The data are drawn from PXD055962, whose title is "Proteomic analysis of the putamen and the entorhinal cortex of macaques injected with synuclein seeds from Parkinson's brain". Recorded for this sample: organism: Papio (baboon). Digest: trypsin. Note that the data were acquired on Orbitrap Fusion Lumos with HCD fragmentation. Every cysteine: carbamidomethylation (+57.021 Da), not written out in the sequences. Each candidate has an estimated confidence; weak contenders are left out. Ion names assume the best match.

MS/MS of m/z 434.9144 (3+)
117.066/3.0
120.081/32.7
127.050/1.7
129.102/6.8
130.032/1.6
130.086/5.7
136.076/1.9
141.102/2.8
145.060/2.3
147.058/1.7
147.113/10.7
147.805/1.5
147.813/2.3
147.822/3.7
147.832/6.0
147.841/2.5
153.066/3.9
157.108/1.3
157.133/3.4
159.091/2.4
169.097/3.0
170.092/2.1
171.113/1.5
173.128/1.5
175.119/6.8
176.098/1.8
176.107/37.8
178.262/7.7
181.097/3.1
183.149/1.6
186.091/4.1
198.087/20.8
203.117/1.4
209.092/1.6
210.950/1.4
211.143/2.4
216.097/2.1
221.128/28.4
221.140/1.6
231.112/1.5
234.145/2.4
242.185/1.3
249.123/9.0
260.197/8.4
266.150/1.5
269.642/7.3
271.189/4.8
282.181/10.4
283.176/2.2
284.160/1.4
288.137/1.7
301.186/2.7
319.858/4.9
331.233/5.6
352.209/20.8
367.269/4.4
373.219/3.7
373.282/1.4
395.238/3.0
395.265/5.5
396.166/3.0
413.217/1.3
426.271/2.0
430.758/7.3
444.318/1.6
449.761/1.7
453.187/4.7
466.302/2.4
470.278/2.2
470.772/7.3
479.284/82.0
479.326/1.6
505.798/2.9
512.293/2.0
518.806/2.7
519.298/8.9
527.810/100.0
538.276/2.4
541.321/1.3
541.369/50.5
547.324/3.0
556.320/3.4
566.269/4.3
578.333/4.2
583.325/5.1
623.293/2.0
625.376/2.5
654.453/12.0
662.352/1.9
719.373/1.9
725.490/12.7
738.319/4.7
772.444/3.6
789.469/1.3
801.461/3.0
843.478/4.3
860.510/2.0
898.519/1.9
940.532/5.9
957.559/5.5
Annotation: 120.081 is immonium F; 141.102 is internal PA-28; 157.108 is y1-18; 169.097 is internal PA; 175.119 is y1; 221.128 is a2; 231.112 is b2-18; 249.123 is b2; 266.150 is internal PPA; 319.858 is y8(3+); 352.209 is y9(3+); 373.219 is y3; 395.238 is y6(2+); 413.217 is internal PPAF; 430.758 is y7(2+); 470.278 is y8-18(2+); 470.772 is y8-17(2+); 479.284 is y8(2+); 512.293 is y4-17; 518.806 is y9-18(2+); 519.298 is y9-17(2+); 527.810 is y9(2+); 578.333 is y10(2+); 625.376 is y5-17; 772.444 is y6-17; 789.469 is y6; 843.478 is y7-17; 860.510 is y7; 940.532 is y8-17; 957.559 is y8
First choice: FTPPAFIRPTR - confident
Theoretical neutral mass: 1301.7244 Da; Precursor mass error: -2.4 ppm; Explained intensity: 51%; Bonds covered: 7 of 10; Source protein: PHD finger protein 24 (PHF24, A0A096P197); Residues: 153-163; Residues the ladder does not order: F6-R8, P9-T10